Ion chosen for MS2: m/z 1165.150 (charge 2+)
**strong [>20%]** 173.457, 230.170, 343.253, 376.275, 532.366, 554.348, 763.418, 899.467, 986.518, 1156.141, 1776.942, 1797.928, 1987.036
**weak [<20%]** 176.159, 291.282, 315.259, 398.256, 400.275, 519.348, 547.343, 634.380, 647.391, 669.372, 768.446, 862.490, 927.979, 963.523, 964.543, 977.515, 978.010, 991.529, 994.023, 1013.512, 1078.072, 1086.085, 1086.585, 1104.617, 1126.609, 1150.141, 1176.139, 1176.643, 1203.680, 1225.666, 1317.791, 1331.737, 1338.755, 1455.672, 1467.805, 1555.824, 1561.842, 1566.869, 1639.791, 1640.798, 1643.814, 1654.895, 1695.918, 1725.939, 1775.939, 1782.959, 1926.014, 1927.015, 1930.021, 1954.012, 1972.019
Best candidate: [TMT6plex]-LGFSEVELVQMVVDGVK[TMT6plex] plus a sodium ion in place of a proton (+21.982 Da), site not determined
Match probability: 0.90
Other possibilities: none close
Source protein: Creatine kinase B-type (CKB, P12277)
Residues: 342-358
Taxon: Homo sapiens
Observed mass: 2328.285 Da
Marked peaks: 532.366 [y3], 1797.928 [b14], 230.170 [cleaved tag], 1156.141 [p-18^2], 376.275 [y1], 763.418 [b5], 343.253 [b1], 1987.036 [y16], 991.529 [b7], 1104.617 [b8], 1782.959 [y14], 1467.805 [y11], 1126.609 [y8], 315.259 [a1], 547.343 [b3], 400.275 [b2], 1338.755 [y10], 862.490 [b6], 1203.680 [b9], 1566.869 [y12], 1927.015 [a16 isotope], 1225.666 [y9], 1954.012 [b16], 519.348 [a3], 1331.737 [b10], 994.023 [y16^2], 634.380 [b4], 1926.014 [a16], 1695.918 [y13], 1561.842 [b12], 768.446 [y5], 669.372 [y4], 1930.021 [y15]

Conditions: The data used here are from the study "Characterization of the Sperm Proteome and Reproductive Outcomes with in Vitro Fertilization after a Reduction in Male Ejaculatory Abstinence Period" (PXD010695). This one is from Homo sapiens. Experimental condition: material: sperm from semen; clinical group: normal. Digestion enzyme: trypsin. Fragmentation was carried out by HCD, with Orbitrap Fusion as the instrument.